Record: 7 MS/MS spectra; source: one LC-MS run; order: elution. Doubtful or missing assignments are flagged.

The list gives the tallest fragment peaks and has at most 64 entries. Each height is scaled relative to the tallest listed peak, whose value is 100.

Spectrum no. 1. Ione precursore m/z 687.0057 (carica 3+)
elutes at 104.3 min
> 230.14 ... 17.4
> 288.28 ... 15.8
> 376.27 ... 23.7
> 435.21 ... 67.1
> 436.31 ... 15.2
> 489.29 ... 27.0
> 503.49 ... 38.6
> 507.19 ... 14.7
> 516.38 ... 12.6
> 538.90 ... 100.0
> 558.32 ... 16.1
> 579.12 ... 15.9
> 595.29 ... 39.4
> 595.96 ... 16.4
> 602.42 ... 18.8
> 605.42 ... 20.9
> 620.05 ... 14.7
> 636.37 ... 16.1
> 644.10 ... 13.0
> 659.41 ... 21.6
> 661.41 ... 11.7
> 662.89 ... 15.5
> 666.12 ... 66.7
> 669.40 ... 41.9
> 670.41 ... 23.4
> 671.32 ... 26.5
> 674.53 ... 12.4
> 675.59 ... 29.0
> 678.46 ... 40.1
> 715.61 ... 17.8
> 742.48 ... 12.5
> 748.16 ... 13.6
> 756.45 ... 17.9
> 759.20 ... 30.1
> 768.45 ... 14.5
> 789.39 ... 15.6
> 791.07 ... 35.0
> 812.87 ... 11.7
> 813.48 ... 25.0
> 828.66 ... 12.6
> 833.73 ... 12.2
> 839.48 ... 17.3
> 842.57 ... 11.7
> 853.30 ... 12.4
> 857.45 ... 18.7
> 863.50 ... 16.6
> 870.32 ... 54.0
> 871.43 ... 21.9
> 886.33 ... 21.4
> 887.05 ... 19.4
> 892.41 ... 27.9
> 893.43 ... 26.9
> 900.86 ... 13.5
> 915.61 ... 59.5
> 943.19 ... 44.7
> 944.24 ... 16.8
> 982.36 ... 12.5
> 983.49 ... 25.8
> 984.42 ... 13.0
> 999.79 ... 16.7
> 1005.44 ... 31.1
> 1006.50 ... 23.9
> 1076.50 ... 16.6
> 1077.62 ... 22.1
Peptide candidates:
  [TMT6plex]-GYESPEIALNC[Trioxidation]GIM[Oxidation]LR, probable, 85%
Molecular formula: C84[13C]4H144N21[15N]O30S2; Mass error: -0.6 ppm; Bonds covered: 9 of 15
Explained peaks: 538.90: b8 2+; 435.21: y3; 870.32: y7; 943.19: b15 2+; 595.29: b9 2+; 1005.44: b7; 892.41: b6; 983.49: y8; 1006.50: b7 iso1; 871.43: y7 iso1; 886.33: b14 2+; 605.42: y5; 887.05: y15 2+; 756.45: b12 2+ or y6; 1076.50: b8; 288.28: y2; 436.31: y3 iso1; 984.42: y8 iso1; 853.30: y7-NH3; 812.87: b13 2+

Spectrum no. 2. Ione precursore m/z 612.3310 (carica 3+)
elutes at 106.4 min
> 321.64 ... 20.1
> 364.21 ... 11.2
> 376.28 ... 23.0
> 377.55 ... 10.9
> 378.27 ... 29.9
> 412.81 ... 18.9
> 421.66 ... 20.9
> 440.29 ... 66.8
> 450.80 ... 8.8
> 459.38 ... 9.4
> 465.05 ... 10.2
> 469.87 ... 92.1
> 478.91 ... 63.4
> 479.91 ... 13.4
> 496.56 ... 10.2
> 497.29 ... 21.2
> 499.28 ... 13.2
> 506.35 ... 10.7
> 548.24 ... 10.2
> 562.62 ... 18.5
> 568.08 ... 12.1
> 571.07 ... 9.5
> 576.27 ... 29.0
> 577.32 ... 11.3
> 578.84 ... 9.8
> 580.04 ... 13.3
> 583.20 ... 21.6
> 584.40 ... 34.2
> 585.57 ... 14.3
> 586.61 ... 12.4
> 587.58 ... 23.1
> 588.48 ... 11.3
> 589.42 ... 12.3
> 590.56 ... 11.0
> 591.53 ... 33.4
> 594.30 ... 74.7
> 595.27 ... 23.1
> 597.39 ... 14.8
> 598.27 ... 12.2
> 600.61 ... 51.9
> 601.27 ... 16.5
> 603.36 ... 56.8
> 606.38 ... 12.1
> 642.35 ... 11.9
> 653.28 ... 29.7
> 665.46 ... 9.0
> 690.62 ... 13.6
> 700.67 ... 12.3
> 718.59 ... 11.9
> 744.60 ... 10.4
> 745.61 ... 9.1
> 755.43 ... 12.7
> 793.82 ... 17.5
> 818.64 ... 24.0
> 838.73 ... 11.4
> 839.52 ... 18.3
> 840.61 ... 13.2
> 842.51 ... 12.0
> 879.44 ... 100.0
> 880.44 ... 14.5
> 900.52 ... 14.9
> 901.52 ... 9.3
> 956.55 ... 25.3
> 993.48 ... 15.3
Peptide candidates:
  [TMT6plex]-HFQISNPEFAFLR, secure, 99%
Molecular formula: C84[13C]4H128N21[15N]O21; Mass error: -0.9 ppm; Bonds covered: 6 of 12
Explained peaks: 879.44: y7; 469.87: b6-H2O 2+; 440.29: y7 2+; 478.91: b6 2+; 591.53: b8 2+; 378.27: b4 2+; 653.28: y5; 956.55: b6; 497.29: y8 2+; 321.64: b3 2+; 993.48: y8; 597.39: y10 2+; 880.44: y7 iso1; 755.43: b4; 842.51: b5; 642.35: b3; 506.35: y4; 665.46: b9 2+

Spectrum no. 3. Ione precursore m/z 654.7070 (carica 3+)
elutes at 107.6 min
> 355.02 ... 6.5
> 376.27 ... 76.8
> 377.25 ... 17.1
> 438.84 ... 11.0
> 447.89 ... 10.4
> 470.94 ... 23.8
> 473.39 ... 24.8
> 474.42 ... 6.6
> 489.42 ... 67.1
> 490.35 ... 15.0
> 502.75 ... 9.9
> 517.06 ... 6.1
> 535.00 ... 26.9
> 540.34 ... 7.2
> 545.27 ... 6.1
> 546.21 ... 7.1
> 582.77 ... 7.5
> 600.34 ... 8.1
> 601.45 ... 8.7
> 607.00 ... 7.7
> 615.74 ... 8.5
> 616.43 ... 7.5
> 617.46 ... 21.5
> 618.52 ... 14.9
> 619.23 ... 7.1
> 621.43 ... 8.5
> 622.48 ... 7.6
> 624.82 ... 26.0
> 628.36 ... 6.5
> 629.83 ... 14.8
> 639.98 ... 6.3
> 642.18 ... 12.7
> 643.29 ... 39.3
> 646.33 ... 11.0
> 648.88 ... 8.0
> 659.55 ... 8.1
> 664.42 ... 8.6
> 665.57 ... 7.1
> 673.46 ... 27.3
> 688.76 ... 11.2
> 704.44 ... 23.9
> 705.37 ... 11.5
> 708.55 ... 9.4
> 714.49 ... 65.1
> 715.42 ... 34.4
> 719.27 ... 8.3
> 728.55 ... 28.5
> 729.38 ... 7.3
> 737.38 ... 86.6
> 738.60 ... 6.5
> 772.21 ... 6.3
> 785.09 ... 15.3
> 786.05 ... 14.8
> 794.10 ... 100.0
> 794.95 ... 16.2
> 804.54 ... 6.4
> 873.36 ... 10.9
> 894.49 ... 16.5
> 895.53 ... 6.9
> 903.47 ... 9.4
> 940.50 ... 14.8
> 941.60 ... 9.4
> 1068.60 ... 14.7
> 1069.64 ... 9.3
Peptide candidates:
  [TMT6plex]-GISLNPEQW[Trp->Kynurenin]SQLK[TMT6plex], probable, 90%
Molecular formula: C82[13C]8H146N20[15N]2O26; Mass error: +0.2 ppm; Bonds covered: 8 of 12
Explained peaks: 794.10: b12 2+; 737.38: b11 2+; 376.27: y1; 489.42: y2; 714.49: b5; 715.42: b5 iso1; 728.55: b11-H2O 2+; 535.00: b8 2+; 624.82: y8 2+; 704.44: y4; 470.94: b7 2+; 617.46: y3; 377.25: y1 iso1; 894.49: y5; 785.09: b12-H2O 2+; 490.35: y2 iso1; 940.50: b7; 629.83: b9 2+; 1068.60: b8; 705.37: y4 iso1; 447.89: y5 2+; 941.60: b7 iso1; 1069.64: b8 iso1; 664.42: b10-H2O 2+; 600.34: b4; 895.53: y5 iso1

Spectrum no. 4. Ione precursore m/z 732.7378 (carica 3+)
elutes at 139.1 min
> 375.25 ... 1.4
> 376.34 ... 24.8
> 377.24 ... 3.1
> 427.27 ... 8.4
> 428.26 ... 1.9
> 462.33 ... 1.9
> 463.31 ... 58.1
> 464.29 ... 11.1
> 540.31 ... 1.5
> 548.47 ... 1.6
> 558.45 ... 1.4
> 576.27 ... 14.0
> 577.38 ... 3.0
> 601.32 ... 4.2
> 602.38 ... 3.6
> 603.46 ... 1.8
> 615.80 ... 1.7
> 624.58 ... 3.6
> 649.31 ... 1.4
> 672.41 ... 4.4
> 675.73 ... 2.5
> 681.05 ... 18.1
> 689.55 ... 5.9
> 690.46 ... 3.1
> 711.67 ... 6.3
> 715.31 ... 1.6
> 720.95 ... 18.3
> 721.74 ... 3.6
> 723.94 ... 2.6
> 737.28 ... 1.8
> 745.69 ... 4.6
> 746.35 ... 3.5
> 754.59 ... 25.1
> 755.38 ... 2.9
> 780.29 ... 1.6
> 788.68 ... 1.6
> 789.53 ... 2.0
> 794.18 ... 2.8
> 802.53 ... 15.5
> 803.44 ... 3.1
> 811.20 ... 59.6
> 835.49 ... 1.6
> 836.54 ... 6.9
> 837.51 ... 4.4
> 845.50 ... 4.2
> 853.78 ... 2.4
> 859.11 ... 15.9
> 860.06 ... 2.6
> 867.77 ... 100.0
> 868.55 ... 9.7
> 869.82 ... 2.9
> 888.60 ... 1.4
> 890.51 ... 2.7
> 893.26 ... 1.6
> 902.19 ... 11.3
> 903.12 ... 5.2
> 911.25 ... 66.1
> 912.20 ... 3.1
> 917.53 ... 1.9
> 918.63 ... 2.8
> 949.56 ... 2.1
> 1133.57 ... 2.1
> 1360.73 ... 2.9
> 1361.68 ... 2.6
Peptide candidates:
  [TMT6plex]-EW[Trp->Kynurenin]DLLNENIM[Oxidation]LLSK[TMT6plex], favoured, 75%
Explained peaks: 867.77: b12 2+; 911.25: b13 2+; 811.20: b11 2+; 463.31: y2; 754.59: b10 2+; 376.34: y1; 681.05: b9 2+; 576.27: y3; 902.19: b13-H2O 2+; 464.29: y2 iso1; 836.54: y5; 689.55: y4; 837.51: y5 iso1; 624.58: b8 2+; 690.46: y4 iso1; 377.24: y1 iso1; 577.38: y3 iso1; 1360.73: b9; 890.51: b5; 1361.68: b9 iso1; 1133.57: b7; 949.56: y6

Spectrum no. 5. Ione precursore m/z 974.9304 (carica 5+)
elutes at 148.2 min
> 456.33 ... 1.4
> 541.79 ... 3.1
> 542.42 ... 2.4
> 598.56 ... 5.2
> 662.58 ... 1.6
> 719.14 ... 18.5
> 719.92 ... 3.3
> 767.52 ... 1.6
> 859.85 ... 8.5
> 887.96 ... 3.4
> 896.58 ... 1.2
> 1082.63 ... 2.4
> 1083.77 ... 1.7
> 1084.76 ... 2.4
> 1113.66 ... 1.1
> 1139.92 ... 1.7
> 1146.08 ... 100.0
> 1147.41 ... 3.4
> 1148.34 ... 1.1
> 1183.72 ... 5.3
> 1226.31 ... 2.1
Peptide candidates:
  [TMT6plex]-AQILELPYAGDVSMFLLLPDEIADVSTGLELLESEITYDK[TMT6plex] isolated at M+1, uncertain, 60%
Explained peaks: 859.85: b14 2+; 1084.76: y7; 542.42: b3

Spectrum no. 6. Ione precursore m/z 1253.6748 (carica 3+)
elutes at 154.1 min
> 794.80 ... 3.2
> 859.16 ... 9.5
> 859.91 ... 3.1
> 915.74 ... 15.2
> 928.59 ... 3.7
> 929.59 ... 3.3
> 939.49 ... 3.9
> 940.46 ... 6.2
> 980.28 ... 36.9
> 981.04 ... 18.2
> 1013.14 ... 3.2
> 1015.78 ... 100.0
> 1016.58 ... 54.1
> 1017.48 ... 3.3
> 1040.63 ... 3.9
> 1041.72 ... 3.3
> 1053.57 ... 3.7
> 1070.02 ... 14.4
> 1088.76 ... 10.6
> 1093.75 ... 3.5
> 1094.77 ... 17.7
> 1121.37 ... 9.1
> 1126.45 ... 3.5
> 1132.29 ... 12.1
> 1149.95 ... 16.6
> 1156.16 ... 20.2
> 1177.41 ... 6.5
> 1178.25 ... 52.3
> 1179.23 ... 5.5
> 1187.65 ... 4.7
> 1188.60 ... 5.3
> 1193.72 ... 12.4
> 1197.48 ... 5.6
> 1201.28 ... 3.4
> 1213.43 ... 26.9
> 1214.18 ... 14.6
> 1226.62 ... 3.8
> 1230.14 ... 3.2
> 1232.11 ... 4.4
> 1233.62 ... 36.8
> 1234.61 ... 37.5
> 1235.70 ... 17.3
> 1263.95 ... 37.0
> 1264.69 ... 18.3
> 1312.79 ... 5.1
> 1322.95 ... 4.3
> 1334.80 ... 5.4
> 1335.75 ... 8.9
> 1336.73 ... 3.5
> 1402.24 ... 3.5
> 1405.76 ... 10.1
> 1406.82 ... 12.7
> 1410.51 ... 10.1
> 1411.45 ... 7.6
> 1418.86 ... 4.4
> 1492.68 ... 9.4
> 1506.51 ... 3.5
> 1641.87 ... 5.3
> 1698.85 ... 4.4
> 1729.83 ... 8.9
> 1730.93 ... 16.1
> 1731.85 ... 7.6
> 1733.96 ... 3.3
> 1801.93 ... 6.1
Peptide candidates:
  [TMT6plex]-K[TMT6plex]LLDQC[Carbamidomethyl]ENQELEAPGGIATPPVYGQLLALY, probable, 90%
Molecular formula: C164[13C]8H274N38[15N]2O51S; Mass error: +0.5 ppm; Bonds covered: 10 of 29
Explained peaks: 1015.78: b13 2+; 1263.95: b19 2+; 980.28: b12 2+; 1233.62: y11; 1213.43: b18 2+; 915.74: b11 2+; 1405.76: y13; 1410.51: b22 2+; 859.16: b10 2+; 1121.37: b16 2+; 1729.83: y17; 940.46: y8; 1334.80: y12; 1698.85: b10-H2O; 928.59: b4

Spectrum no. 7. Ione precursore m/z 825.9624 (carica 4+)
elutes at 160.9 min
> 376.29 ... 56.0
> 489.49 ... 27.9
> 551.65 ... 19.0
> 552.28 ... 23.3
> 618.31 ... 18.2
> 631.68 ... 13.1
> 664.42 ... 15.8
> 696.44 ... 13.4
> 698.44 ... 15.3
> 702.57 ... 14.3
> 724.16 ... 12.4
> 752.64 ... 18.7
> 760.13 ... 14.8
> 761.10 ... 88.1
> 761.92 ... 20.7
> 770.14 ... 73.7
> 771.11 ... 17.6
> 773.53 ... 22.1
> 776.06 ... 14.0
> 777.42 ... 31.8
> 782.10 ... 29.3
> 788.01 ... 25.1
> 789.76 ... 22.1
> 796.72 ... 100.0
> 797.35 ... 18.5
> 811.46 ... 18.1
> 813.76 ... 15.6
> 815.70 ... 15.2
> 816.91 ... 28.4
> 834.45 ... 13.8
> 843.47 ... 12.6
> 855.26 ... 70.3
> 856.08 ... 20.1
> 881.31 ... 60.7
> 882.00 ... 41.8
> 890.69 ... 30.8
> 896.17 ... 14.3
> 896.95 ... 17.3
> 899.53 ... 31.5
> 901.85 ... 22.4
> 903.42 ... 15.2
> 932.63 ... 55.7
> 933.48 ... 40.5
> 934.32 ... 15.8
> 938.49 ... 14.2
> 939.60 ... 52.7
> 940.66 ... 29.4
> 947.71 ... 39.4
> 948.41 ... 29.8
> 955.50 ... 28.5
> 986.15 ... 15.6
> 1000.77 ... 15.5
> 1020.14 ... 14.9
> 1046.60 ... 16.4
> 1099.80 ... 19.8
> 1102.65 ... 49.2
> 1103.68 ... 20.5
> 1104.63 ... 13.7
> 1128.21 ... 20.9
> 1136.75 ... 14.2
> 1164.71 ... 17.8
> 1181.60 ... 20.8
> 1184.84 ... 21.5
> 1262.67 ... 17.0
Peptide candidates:
  [TMT6plex]-LLNQLQYC[Carbamidomethyl]EEAGIPLVAIIGEQELK[TMT6plex] isolated at M+1, favoured, 80%
  [TMT6plex]-LLNQLQYC[Carbamidomethyl]EEAGIPLVAIIGEQ[Deamidated]ELK[TMT6plex], outside chance, 10%
Either deamidation, or the instrument picked a heavier isotope.
Explained peaks, taking the likeliest candidate: 761.10: y12-H2O 2+ or b10 2+; 770.14: y12 2+; 855.26: y14 2+; 881.31: b13 2+; 376.29: y1; 932.63: y6; 939.60: b6; 1102.65: b7; 933.48: y6 iso1; 890.69: y15 2+; 940.66: b6 iso1; 489.49: y2; 1184.84: b19 2+; 1128.21: b18 2+; 1181.60: y19 2+; 1103.68: b7 iso1; 1099.80: y18 2+; 618.31: y3; 811.46: b5; 1262.67: b8; 698.44: b4

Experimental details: Origin (species): Homo sapiens. Conditions of this sample: fraction: 18. Enzyme used for proteolysis: trypsin. These are CID spectra acquired on Orbitrap Fusion Lumos. Fragment masses are of low resolution, good to about 0.5 m/z.